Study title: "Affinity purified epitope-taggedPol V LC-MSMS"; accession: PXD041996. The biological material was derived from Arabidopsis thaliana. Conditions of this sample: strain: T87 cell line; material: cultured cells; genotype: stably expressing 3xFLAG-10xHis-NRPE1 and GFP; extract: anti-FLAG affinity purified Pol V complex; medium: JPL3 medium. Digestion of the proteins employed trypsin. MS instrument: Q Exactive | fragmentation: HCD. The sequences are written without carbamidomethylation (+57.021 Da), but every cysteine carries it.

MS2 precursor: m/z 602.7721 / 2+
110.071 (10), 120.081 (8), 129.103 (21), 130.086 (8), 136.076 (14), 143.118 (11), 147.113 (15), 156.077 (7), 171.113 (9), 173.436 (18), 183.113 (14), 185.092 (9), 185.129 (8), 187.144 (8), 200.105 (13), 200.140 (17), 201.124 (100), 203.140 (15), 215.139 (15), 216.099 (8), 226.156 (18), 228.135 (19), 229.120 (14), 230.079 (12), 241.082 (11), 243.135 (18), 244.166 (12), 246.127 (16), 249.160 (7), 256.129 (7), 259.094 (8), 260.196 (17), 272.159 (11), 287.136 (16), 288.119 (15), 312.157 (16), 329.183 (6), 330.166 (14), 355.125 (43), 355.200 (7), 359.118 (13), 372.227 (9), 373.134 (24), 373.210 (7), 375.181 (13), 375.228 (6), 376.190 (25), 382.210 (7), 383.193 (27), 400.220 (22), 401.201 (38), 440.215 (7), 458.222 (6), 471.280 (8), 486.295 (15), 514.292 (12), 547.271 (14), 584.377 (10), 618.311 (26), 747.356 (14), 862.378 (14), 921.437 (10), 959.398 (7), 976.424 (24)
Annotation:
147.113 y1 +K
260.196 y2 +I
375.228 y3 +D
547.271 y5 +GD
618.311 y6 +A
747.356 y7 +E
862.378 y8 +D
976.424 y9 +N
229.120 b2 +DL
129.103 y1-H2O
130.086 y1-NH3
959.398 y9-NH3
201.124 a2
359.118 NDE internal
373.134 DEAG internal
First choice: DLNDEAGDDIK [high]
Elemental formula: C48H77N13O23
Theoretical neutral mass: 1203.5255 Da
Precursor error: +3.4 ppm
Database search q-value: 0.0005
Precursor neutral mass: 1203.530 Da
Specificity: one end was not made by the enzyme
Residues the ladder does not order: D1-L2, G7-D8